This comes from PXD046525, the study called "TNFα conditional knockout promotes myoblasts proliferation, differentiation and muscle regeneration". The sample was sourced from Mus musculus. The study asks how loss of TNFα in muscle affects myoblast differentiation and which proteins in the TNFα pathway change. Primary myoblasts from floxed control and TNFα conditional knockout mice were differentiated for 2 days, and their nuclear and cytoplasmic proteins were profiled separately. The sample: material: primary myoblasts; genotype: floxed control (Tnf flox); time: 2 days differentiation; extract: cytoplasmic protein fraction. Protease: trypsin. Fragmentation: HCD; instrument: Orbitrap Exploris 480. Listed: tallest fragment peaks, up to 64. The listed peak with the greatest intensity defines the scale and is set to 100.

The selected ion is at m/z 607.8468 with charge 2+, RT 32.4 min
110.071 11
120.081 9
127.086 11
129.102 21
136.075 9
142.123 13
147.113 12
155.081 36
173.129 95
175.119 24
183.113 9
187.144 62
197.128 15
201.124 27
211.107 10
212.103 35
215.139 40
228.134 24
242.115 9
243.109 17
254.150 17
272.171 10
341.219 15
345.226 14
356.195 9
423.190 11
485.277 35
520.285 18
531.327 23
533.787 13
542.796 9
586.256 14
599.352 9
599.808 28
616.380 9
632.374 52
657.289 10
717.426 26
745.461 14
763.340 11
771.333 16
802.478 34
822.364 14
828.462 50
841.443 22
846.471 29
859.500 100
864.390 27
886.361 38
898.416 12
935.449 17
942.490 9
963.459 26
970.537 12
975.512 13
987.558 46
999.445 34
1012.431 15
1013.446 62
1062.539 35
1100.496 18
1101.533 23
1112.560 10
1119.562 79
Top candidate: INQGGLTSVAVR
Estimated confidence: very high, 99%
Theoretical neutral mass: 1213.6779 Da
Error: +1.0 ppm
Explained intensity: 27%
Specificity: one end was not made by the enzyme
Identified fragments: 175.119 y1, 345.226 y3, 531.327 y5, 632.374 y6, 745.461 y7, 802.478 y8, 859.500 y9, 987.558 y10, 228.134 b2, 356.195 b3, 970.537 y10-NH3, 485.277 y10-H2O²⁺, 542.796 y11-NH3²⁺, 211.107 b2-NH3, 243.109 int(QGG)